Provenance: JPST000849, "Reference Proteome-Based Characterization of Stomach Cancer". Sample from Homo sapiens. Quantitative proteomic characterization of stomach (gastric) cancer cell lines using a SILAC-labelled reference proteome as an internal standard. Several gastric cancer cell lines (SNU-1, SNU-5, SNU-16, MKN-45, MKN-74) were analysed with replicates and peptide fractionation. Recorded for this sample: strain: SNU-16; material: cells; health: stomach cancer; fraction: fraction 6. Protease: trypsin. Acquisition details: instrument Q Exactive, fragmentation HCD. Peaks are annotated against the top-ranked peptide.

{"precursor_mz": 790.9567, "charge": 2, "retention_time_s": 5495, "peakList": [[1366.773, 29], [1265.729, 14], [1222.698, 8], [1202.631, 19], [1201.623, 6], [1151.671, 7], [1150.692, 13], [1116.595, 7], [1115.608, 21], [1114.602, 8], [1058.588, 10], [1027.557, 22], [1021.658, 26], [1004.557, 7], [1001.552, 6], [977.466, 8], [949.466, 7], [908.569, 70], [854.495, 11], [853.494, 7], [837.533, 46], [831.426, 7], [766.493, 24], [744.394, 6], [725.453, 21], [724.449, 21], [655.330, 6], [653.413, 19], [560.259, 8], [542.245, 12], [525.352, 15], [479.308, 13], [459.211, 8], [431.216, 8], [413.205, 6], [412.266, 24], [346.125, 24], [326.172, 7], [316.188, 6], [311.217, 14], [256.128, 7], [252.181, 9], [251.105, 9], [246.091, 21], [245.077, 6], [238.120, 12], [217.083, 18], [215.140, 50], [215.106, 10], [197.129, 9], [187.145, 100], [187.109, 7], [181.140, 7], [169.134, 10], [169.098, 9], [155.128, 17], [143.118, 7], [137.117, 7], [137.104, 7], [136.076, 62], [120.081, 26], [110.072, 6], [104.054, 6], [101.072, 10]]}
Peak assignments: 101.072 -> Imm-Q | 137.117 -> y1-H2O+ | 155.128 -> y1+ | 187.145 -> a2+ | 197.129 -> b2-H2O+ | 215.140 -> b2+ | 217.083 -> int(TD) | 245.077 -> int(DE) | 311.217 -> y3+ | 316.188 -> b3+ | 346.125 -> int(TDE) | 412.266 -> y4+ | 413.205 -> b4-H2O+ | 431.216 -> b4+ | 459.211 -> int(LTDE) | 525.352 -> y5+ | 542.245 -> b5-H2O+ | 560.259 -> b5+ | 653.413 -> y6+ | 655.330 -> b6-H2O+ | 766.493 -> y7+ | 837.533 -> y8+ | 908.569 -> y9+ | 1021.658 -> y10+ | 1150.692 -> y11+ | 1265.729 -> y12+ | 1366.773 -> y13+
Assignment: TLTDELAALQITGVK(+8)
Confidence in the match: 99%
Alternative assignments: n/a
PTMs: a heavy SILAC label on K15
Error: +4.8 ppm
Share of listed intensity explained: 57%
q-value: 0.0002
Protein: Estradiol 17-beta-dehydrogenase 11 (HSD17B11, Q8NBQ5)
Protein positions: 198-212
Neutral mass: 1579.899 Da